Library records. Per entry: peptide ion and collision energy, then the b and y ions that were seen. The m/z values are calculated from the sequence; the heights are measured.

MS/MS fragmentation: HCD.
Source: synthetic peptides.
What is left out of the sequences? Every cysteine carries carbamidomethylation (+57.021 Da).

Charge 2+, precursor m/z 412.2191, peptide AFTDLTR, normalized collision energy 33
175.119 41 y1
219.113 13 b2
276.167 11 y2
320.160 1 b3
389.251 61 y3
504.278 36 y4
605.325 100 y5
752.394 9 y6

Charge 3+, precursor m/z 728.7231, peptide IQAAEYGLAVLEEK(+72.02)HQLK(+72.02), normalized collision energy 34
110.071 78 y1(2+)
242.150 29 b2
299.171 5 y4(2+)
733.352 82 b7
846.436 100 b8
917.473 35 b9
1016.541 29 b10
1129.625 16 b11
1258.668 14 b12
1387.710 14 b13

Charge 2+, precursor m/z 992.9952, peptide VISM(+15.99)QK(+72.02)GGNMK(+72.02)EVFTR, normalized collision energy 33
175.119 19 y1
213.160 12 b2
276.167 10 y2
300.192 10 b3
423.235 24 y3
522.303 14 y4
651.346 18 y5
851.462 9 y6
982.503 9 y7
1153.567 21 y9
1210.589 100 y10
1410.705 40 y11
1538.763 8 y12

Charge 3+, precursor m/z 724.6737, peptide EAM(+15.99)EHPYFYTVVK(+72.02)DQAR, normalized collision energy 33
175.119 22 y1
201.087 2 b2
246.156 7 y2
345.182 8 y5(2+)
374.215 36 y3
394.717 11 y6(2+)
444.251 2 y7(2+)
489.242 49 y4
511.208 3 b8(2+)
592.740 2 b9(2+)
614.224 15 b5
643.263 3 b10(2+)
689.358 91 y5
788.426 100 y6
874.340 9 b7
887.495 34 y7
988.542 25 y8
1021.408 21 b8
1151.605 5 y9
1184.472 11 b9
1285.519 7 b10
1298.674 2 y10
1384.588 3 b11
1483.656 4 b12
1558.790 1 y12

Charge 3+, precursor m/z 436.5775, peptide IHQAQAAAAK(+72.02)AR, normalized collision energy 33
175.119 49 y1
246.156 22 y2
251.150 35 b2
379.209 32 b3
446.272 16 y3
450.246 15 b4
517.309 74 y4
588.346 100 y5
649.342 24 b6
659.383 38 y6
730.421 20 y7

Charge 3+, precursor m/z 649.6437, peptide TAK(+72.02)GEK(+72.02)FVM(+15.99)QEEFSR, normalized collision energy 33
173.092 18 b2
175.119 100 y1
187.108 7 b3(2+)
262.151 20 y2
373.208 18 b3
409.219 21 y3
453.732 12 b7(2+)
538.262 48 y4
559.272 12 b5
640.813 32 b10(2+)
667.305 40 y5
759.388 46 b6
795.363 77 y6
906.457 17 b7
942.399 59 y7
1041.467 12 y8